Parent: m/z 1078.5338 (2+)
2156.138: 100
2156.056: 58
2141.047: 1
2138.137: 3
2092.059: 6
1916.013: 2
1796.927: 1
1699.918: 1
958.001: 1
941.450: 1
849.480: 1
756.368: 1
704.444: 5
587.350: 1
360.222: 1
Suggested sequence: ADGLQYIFAHVGQLTGM[Oxidation]YR (60%) / something unlisted (40%)
Measured neutral mass: 2155.053 Da
Peak assignments:
2156.138: 100 ?
2156.056: 58 p
2141.047: 1 ?
2138.137: 3 ?
2092.059: 6 ?
1916.013: 2 ?
1796.927: 1 ?
1699.918: 1 ?
958.001: 1 ?
941.450: 1 y8
849.480: 1 ?
756.368: 1 y6
704.444: 5 ?
587.350: 1 ?
360.222: 1 ?

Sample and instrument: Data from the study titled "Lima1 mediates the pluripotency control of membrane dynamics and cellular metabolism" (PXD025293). The sample material stems from Mus musculus. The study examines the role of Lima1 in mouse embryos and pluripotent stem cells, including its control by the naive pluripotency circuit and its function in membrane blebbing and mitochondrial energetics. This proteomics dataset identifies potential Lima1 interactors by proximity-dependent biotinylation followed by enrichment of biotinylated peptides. Digest: trypsin. The instrument was timsTOF Pro. Peaks come from MaxQuant's processed lists, in which most multiply charged fragments are given as 1+.